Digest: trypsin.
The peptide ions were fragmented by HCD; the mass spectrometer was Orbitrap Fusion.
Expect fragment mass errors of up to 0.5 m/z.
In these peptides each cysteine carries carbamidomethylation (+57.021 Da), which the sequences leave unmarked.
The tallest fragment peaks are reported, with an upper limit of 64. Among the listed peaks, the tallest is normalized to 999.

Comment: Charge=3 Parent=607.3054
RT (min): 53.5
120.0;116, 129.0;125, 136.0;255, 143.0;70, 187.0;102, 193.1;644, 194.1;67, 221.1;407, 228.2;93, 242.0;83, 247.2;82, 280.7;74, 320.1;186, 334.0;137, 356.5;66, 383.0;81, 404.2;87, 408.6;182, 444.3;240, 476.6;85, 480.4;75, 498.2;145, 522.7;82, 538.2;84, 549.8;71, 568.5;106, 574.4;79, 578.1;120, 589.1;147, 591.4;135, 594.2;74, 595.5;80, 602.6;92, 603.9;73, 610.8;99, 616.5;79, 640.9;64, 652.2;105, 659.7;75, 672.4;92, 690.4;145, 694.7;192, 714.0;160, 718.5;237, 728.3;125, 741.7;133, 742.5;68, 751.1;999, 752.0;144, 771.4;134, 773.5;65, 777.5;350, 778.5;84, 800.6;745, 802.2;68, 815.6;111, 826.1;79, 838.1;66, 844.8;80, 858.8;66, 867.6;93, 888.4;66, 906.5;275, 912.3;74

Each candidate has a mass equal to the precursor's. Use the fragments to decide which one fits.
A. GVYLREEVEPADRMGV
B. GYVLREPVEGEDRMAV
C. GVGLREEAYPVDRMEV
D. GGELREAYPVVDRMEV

B, which is GYVLREPVEGEDRMAV.

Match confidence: almost certain
What each peak is:
- y13 2+ or b13 2+, 751.1
- y14 2+, 800.6
- a2, 193.1
- b2, 221.1
- y7, 777.5
- y8, 906.5
- imm(Y), 136.0
- b6, 718.5
- y12 2+, 694.7
- y3 or b3, 320.1
- b7 2+, 408.6
- a6, 690.4
- y5, 591.4
- b7, 815.6
- b15 3+, 568.5
- y7 iso1, 778.5
- b9 2+, 522.7
- y11 2+, 616.5
- y5-NH3, 574.4
- y8-H2O, 888.4